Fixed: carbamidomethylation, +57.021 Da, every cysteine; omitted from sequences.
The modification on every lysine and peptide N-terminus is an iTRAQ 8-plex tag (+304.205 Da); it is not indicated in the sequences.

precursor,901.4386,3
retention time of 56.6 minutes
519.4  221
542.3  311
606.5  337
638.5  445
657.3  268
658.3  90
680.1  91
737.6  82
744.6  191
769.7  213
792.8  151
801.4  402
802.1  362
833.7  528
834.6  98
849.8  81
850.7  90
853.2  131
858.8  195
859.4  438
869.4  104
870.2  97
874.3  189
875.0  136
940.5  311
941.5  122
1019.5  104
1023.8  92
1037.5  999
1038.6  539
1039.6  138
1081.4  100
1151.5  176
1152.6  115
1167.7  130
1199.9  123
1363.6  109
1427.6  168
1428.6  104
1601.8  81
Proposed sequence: KM(+15.99)LYDM(+15.99)ENPPADDYFGR (secure)
Elemental formula: C105[13C]14H180N28[15N]2O37S2; Precursor error: -1.4 ppm; Intensity explained: 57%; Bond coverage: 8 of 16; Precursor neutral mass: 2701.294 Da; Order not fixed by the main ion series: M2-L3, Y4-D5, M6-E7, P10-D12, Y14-R17
Annotated peaks: 542.3 (y_4); 657.3 (y_5); 940.5 (y_8); 1037.5 (y_9); 519.4 (y_9(2+)); 1151.5 (y_10); 1427.6 (y_12); 853.2 (y_14(2+)); 737.6 (b_1); 638.5 (b_5(2+)); 833.7 (b_8(2+)); 1023.8 (b_12(2+)); 1081.4 (b_13(2+)); 1019.5 (y_9-H2O); 658.3 (y_5 13C); 941.5 (y_8 13C); 1038.6 (y_9 13C); 1152.6 (y_10 13C); 1428.6 (y_12 13C)

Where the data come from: The biological source of the sample is Rattus rattus. Sample conditions: material: INS-1E insulinoma cells; strain: INS-1E. Digestion of the proteins employed trypsin. These are CID spectra acquired on LTQ Orbitrap Velos. MS2 resolution: low (0.5 m/z tolerance).